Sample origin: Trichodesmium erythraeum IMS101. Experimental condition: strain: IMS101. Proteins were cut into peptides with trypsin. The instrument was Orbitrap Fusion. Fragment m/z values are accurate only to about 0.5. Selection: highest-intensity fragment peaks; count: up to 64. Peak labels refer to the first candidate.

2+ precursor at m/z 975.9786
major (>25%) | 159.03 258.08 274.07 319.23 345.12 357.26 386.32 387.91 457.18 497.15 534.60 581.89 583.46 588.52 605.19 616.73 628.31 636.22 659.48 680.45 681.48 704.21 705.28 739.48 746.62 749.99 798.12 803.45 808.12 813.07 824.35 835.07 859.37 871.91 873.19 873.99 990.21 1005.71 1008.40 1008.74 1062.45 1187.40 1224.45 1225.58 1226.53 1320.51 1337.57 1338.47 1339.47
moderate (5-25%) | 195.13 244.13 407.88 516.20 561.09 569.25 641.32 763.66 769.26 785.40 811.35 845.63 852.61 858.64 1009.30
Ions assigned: y3 = 319.23, y6 = 636.22, y9 = 1008.40, y11 = 1224.45, y12 = 1337.57, y13²⁺ = 705.28, y15²⁺ = 798.12, b4 = 357.26, y11 13C = 1225.58, y12 13C = 1338.47
Interpretation: LGVSADALTDEKDTTDTAK
How sure: 0.90
Molecular formula: C80H135N21O35
Monoisotopic mass: 1949.9429 Da
Precursor mass error: -0.2 ppm
Bond coverage: 7 of 18
Observed mass: 1949.943 Da
Residues whose order the peaks leave open: L1-S4, A5-D6, T9-D10, E11-D13, T14-D16, T17-K19